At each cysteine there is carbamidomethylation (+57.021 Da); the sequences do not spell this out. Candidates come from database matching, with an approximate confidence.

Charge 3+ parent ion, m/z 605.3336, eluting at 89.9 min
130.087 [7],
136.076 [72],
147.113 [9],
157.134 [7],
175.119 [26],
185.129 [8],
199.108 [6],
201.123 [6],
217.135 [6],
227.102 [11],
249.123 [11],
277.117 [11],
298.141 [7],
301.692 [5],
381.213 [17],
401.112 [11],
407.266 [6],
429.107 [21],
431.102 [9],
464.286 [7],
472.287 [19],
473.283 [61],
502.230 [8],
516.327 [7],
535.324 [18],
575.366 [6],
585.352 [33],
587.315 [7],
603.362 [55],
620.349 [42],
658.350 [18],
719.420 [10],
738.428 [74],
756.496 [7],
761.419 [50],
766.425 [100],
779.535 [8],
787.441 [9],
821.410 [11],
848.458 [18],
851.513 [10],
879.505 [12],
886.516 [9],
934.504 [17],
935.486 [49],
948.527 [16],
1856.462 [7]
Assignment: RLVFSYISSPEAGFLK 0.99
Modifications: none
Formula: C86H132N20O23
Calculated monoisotopic mass: 1812.9774 Da
Backbone bonds with an ion: 10 of 15
Protein: glycerophosphodiester phosphodiesterase (KK1_014947, A0A151SXR3)
Residues: 199-214
Taxon: Cajanus cajan
Measured neutral mass: 1812.979 Da
Residues whose order the peaks leave open: R1-F4, P10-E11, F14-L15
Explained peaks: [(147.11, "y1"), (407.27, "y3"), (464.29, "y4"), (535.32, "y5"), (761.42, "y7"), (381.21, "y7^2"), (848.46, "y8"), (935.49, "y9"), (516.33, "b4"), (603.36, "b5"), (766.43, "b6"), (879.51, "b7"), (130.09, "y1-NH3"), (585.35, "b5-H2O"), (948.53, "b8-H2O"), (575.37, "a5"), (738.43, "a6"), (851.51, "a7"), (199.11, "PE-CO internal"), (201.12, "IS internal"), (227.10, "PE internal"), (298.14, "PEA internal"), (502.23, "PEAGF internal"), (136.08, "imm. Y")]

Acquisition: The sample was obtained from Cajanus cajan. Recorded for this sample: material: leaf. Peptides were generated by digestion with trypsin. Spectra from Q Exactive HF.